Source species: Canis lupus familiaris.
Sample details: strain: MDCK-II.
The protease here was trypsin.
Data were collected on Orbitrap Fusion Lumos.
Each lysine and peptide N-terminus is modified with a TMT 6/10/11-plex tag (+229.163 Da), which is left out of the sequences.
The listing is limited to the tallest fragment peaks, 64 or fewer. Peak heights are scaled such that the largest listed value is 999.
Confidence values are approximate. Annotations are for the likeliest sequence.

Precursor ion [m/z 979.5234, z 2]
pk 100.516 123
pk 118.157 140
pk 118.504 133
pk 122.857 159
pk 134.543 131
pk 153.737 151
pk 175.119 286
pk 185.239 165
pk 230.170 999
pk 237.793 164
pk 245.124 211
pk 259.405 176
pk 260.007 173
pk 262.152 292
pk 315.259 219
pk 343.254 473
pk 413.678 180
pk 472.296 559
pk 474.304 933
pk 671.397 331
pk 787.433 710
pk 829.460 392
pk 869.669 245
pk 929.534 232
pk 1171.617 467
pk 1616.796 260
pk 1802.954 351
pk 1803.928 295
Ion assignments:
m/z 175.119: y1
m/z 262.152: y2
m/z 474.304: y4
m/z 787.433: y7
m/z 343.254: b1
m/z 472.296: b2
m/z 671.397: b4
m/z 829.460: b6
m/z 1171.617: b9
m/z 245.124: y2-NH3
m/z 315.259: a1
m/z 230.170: intact tag
What it could be:
#1 LEAQSAVQDTPDIVSR (prob. 99%)
Precursor mass error: +0.2 ppm | Backbone bonds with an ion: 8 of 15 | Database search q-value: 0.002 | Order not shown by the fragments: A3-Q4, S5-A6, V7-D9, T10-D12, I13-V14